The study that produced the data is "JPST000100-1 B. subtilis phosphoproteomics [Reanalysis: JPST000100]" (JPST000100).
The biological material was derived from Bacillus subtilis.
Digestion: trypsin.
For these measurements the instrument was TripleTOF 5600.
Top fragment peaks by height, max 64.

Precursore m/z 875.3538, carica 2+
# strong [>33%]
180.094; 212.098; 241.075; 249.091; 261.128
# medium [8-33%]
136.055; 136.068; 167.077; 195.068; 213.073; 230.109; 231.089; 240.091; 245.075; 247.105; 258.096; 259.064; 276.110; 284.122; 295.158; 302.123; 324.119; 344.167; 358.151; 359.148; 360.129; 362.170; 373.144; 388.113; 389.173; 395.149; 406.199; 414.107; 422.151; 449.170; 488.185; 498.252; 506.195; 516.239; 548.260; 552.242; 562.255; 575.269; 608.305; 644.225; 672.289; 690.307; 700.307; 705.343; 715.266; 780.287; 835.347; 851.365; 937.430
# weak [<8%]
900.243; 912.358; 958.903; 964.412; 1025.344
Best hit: LM(ox)TAEQYEEM(ox)TQED
Confidence in the match: high, 90%
PTMs: oxidation on M2 and oxidation on M10
Elemental formula: C70H108N16O32S2
Monoisotopic mass: 1748.6757 Da
Precursor error: +9.9 ppm
Intensity explained: 16%
From protein: Glycine cleavage system H protein (gcvH, O32174)
Measured neutral mass: 1748.693 Da
Order not fixed by the main ion series: L1-M2, A4-E5, Y7-D14
Fragment ions: b2 (261.128); b3 (362.170); b5 (562.255); b6 (690.307); y2-H2O (245.075); b3-H2O (344.167); b5-CH4SO (498.252); b6-H2O (672.289); b8-H2O (964.412)